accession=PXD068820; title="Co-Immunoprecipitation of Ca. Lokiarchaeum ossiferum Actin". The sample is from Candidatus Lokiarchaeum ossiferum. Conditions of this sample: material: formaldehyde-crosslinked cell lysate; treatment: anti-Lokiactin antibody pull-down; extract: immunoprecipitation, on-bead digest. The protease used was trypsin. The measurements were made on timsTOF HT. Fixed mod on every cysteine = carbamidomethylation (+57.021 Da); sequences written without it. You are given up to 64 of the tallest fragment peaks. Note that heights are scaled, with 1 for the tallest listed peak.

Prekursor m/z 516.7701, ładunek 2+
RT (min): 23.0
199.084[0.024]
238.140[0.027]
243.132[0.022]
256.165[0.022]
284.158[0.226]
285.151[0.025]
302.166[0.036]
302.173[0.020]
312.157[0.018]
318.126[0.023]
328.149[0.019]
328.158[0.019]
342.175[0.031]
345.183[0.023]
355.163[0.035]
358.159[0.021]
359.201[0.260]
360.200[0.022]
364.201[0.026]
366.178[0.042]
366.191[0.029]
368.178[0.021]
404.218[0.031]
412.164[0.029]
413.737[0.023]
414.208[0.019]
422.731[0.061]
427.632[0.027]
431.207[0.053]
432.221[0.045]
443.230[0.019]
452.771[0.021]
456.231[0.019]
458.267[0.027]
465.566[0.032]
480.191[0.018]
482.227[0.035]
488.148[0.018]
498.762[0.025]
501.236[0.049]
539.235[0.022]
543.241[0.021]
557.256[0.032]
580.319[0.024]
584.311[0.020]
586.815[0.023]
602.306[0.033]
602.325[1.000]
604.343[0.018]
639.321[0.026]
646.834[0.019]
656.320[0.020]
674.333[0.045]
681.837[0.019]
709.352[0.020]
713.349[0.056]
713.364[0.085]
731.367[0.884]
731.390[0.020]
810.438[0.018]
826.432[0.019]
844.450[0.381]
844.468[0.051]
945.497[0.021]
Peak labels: 359.201 [y3 +PSR] | 458.267 [y4 +V] | 602.325 [y6 +SG] | 731.367 [y7 +E] | 366.191 [y7²⁺] | 844.450 [y8 +L] | 422.731 [y8²⁺] | 945.497 [y9 +T] | 302.173 [b3 +STL] | 431.207 [b4 +E] | 674.333 [b7 +SGV] | 342.175 [y3-NH3] | 584.311 [y6-H2O] | 713.364 [y7-H2O] | 826.432 [y8-H2O] | 284.158 [b3-H2O] | 557.256 [b6-H2O] | 656.320 [b7-H2O] | 243.132 [int LE]
Best match: STLESGVPSR
ID confidence: 99%
Molecular formula: C42H73N13O17 | Bond coverage: 6 of 9 | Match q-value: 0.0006 | Observed mass: 1031.526 Da | Cleavage: one end was not made by the enzyme | Stretches of unproven order: S5-G6, P8-R10